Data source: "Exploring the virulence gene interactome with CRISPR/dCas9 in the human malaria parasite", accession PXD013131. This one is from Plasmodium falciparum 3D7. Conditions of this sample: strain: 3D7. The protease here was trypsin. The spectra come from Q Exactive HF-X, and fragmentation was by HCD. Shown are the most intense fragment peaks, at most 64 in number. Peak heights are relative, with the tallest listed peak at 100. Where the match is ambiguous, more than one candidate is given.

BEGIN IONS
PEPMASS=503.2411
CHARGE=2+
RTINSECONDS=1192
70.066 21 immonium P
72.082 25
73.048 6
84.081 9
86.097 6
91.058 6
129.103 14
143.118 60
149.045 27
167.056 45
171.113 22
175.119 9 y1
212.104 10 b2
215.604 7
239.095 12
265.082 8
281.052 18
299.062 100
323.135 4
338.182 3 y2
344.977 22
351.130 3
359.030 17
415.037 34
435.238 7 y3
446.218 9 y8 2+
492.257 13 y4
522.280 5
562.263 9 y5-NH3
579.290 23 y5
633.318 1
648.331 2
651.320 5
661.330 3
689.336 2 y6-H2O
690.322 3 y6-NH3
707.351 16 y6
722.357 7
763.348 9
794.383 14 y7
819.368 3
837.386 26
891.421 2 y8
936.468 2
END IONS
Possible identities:
1) NPSQSGPYR (0.99)
Modifications: none
Monoisotopic mass: 1004.4676 Da
Precursor mass error: +0.1 ppm
Intensity explained: 22%
Bonds covered: 8 of 8
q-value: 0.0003
Taxon: Plasmodium falciparum
Neutral mass: 1004.468 Da